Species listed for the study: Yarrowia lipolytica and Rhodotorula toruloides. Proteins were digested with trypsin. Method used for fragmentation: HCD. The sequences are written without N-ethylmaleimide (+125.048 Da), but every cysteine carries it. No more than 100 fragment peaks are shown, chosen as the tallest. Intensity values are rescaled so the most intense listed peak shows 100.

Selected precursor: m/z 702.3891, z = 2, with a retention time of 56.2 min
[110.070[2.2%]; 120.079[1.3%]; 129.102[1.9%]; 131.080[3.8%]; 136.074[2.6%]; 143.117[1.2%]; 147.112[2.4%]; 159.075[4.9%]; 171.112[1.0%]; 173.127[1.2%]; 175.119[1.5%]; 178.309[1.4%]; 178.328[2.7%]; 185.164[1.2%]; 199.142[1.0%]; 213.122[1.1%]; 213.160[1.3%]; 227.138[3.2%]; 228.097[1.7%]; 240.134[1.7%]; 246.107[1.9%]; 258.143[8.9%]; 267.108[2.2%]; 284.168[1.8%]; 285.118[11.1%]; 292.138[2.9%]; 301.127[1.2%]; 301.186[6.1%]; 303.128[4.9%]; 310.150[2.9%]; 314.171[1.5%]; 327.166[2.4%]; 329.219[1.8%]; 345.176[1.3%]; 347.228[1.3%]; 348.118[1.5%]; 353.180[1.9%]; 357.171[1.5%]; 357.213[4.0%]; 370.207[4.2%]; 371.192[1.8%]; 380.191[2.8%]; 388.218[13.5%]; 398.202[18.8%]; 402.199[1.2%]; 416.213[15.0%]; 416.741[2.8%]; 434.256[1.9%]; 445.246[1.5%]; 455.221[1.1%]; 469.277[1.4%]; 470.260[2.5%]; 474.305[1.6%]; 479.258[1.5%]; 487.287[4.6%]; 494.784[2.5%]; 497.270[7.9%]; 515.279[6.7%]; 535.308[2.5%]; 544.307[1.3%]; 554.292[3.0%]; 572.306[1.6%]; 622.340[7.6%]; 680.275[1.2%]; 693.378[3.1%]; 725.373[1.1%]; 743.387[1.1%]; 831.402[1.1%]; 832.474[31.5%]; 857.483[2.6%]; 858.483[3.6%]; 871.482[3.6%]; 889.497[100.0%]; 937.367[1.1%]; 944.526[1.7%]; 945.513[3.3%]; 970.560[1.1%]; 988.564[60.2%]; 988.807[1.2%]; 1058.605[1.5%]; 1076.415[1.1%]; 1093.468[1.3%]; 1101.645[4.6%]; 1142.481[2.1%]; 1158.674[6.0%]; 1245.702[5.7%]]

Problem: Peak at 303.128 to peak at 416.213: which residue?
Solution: The gap equals 113.085 and corresponds to leucine or isoleucine (L/I), which has a residue mass of 113.084.

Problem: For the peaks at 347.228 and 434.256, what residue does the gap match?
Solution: The gap amounts to 87.028; the matching residue is serine (S) at residue mass 87.032.

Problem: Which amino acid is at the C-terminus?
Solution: K, that is, lysine.

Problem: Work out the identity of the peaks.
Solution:
147.112  y1
347.228  y3
434.256  y4
535.308  y5
622.340  y6
832.474  y8
416.741  y8++
889.497  y9
445.246  y9++
988.564  y10
494.784  y10++
1101.645  y11
1158.674  y12
1245.702  y13
159.075  b2
246.107  b3
303.128  b4
416.213  b5
515.279  b6
572.306  b7
129.102  y1-H2O
329.219  y3-H2O
871.482  y9-H2O
970.560  y10-H2O
228.097  b3-H2O
285.118  b4-H2O
398.202  b5-H2O
497.270  b6-H2O
554.292  b7-H2O
131.080  a2
388.218  a5
487.287  a6
544.307  a7
693.378  prec-H2O++
143.117  internal-GL-CO
171.112  internal-GL
185.164  internal-LV-CO
213.160  internal-LV
240.134  internal-SGL-H2O
258.143  internal-SGL
357.213  internal-SGLV

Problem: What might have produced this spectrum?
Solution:
* SASGLVGPISTSSLK: 0.99

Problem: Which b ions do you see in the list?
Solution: b2, b3, b4, b5, b6 and b7.

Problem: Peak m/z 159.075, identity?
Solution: m/z 159.075 is labelled b2, which refers to the first 2 residues (SA), charge 1+.

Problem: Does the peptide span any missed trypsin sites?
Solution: No.